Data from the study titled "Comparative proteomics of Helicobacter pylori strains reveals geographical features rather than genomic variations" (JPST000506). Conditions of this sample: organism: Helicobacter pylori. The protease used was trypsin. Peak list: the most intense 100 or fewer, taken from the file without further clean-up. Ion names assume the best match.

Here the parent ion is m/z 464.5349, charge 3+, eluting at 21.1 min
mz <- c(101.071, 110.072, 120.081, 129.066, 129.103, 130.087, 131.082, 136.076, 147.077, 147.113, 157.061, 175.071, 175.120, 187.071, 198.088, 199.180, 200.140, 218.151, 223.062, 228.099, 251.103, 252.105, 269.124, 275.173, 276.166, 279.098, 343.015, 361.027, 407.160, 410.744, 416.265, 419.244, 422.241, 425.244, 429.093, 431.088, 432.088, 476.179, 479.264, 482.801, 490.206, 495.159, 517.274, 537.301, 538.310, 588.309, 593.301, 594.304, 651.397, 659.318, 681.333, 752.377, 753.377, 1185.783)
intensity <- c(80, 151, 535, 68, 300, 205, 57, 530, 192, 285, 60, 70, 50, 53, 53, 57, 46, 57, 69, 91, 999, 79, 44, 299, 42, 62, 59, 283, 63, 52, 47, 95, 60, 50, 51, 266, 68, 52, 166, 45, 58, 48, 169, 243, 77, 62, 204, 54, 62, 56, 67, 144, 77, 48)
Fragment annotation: immonium Q at 101.071; immonium F at 120.081; GA internal at 129.066; y1-H2O at 129.103; y1-NH3 at 130.087; immonium Y at 136.076; y1 at 147.113; y2-H2O at 200.140; y2 at 218.151; a2 at 251.103; a2 M+1 at 252.105; y3 at 275.173; b2 at 279.098; b3 at 407.160; y4 at 422.241; b4-H2O at 476.179; y5 at 479.264; y6 at 593.301; y6 M+1 at 594.304
Assignment: DYQSASM(ox)NGFGAK
Estimated confidence: near certain, 99%
Molecular formula: C58H86N16O22S
Monoisotopic mass: 1390.5823 Da
Share of listed intensity explained: 57%
Bond coverage: 8 of 12
Observed mass: 1390.583 Da